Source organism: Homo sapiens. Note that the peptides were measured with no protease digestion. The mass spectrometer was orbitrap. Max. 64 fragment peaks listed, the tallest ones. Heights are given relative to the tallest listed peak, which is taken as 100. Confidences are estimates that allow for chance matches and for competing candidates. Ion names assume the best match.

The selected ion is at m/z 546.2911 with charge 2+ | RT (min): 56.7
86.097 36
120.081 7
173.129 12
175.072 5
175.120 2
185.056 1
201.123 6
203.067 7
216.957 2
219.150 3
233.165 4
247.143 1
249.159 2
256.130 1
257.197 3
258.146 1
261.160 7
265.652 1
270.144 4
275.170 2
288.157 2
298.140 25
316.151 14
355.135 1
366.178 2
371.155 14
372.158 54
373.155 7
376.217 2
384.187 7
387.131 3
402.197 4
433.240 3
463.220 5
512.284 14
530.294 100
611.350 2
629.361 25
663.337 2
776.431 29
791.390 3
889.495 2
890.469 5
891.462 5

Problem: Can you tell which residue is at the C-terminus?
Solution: K (lysine).

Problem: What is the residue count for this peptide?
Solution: 10 residues.

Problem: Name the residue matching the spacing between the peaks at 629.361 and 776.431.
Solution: Gap of 147.070 observed, consistent with residue mass 147.068 for phenylalanine (F).

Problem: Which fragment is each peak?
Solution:
m/z 86.10: immonium L/I
m/z 120.08: immonium F
m/z 173.13: internal SI-CO
m/z 175.07: a2
m/z 185.06: b2-H2O
m/z 201.12: internal SI
m/z 203.07: b2
m/z 219.15: internal FV-CO
m/z 233.17: internal IF-CO
m/z 247.14: internal FV
m/z 256.13: internal PGT
m/z 258.15: y2-NH3
m/z 261.16: internal IF
m/z 265.65: y5++
m/z 275.17: y2
m/z 288.16: a3
m/z 298.14: b3-H2O
m/z 316.15: b3
m/z 376.22: y3
m/z 384.19: internal PGTQ
m/z 433.24: y4
m/z 463.22: b4
m/z 512.28: y5-H2O
m/z 530.29: y5
m/z 611.35: y6-H2O
m/z 629.36: y6
m/z 776.43: y7

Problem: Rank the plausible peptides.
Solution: DSIFVPGTQK
How sure: near certain, 99%

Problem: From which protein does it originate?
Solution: tRNA-specific adenosine deaminase 1 (ADAT1, Q9BUB4), residues 113 to 122.

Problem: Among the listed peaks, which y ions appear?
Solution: y2, y3, y4, y5, y6 and y7.